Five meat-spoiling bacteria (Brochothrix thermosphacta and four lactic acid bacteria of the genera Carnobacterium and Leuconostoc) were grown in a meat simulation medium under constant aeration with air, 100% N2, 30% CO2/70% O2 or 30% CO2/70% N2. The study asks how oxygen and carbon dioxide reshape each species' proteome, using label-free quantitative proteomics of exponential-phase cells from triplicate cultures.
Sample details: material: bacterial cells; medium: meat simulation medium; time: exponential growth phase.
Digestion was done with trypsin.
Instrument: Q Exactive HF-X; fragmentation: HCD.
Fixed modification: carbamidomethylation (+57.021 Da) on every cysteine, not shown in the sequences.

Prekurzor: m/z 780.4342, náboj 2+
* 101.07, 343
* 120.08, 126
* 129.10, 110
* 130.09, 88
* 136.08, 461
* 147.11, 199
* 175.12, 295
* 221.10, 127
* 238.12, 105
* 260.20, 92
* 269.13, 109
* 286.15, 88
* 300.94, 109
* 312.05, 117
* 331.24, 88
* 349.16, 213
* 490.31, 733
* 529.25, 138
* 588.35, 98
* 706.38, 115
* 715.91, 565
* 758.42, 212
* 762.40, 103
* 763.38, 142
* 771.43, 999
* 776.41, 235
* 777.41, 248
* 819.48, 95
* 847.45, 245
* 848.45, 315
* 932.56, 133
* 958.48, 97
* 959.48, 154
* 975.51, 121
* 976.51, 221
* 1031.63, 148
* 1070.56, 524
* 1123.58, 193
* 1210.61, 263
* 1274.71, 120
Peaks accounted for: {"175.12": "y(1)", "490.31": "y(4)", "706.38": "y(6)", "819.48": "y(7)", "932.56": "y(8)", "1031.63": "y(9)", "1274.71": "y(11)", "715.91": "y(12)++", "286.15": "b(2)", "529.25": "b(4)", "1070.56": "b(9)", "269.13": "b(2)-NH3", "771.43": "precursor-H2O++"}
Candidate peptides:
#1 ERNEVLLTDTTLR, 0.99
Precursor error: +14.3 ppm | Share of listed intensity explained: 46% | Bond coverage: 8 of 12 | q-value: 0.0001 | Stretches of unproven order: N3-E4, T8-D9, T10-L12
Probably co-isolated: YGQSFQAGMGAEAIK (2+), giving y(1) 147.11, b(2) 221.10, y(2) 260.20, y(3) 331.24, b(3) 349.16, y(8) 776.41, y(9) 847.45, y(10) 975.51